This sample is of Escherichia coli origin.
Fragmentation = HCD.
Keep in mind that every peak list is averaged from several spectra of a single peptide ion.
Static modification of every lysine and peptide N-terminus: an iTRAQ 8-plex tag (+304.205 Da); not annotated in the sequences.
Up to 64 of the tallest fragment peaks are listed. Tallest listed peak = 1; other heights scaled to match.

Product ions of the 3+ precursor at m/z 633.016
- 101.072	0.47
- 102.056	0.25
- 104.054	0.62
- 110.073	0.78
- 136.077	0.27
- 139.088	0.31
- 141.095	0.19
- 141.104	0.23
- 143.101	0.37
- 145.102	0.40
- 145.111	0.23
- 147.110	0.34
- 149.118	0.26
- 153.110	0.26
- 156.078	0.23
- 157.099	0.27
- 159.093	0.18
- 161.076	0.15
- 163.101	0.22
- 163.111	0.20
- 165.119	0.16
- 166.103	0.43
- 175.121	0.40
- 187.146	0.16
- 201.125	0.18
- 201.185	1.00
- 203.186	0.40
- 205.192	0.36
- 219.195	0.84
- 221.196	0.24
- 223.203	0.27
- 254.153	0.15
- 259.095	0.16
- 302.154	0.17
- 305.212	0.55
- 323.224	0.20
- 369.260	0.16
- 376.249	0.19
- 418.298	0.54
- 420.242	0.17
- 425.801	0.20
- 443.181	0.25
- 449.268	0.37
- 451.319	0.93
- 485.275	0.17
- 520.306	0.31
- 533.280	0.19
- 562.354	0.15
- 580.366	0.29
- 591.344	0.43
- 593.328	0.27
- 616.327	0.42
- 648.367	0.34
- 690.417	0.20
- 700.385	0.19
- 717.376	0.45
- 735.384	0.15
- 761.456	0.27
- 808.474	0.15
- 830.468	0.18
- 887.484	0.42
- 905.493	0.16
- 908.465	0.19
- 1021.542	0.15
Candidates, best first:
#1 ASQVAILN(deam)AN(deam)YIASR (90%)
PTMs: deamidation on N8 and deamidation on N10
Elemental formula: C76[13C]7H137N22[15N]O27
Protein match: Glycine dehydrogenase (decarboxylating) (gcvP, P33195)
Protein positions: 781-795
Explained peaks:
101.072 imm. Q
136.077 imm. Y
175.121 y1
305.212 tag ion
376.249 b1
591.344 b3
690.417 b4
761.456 b5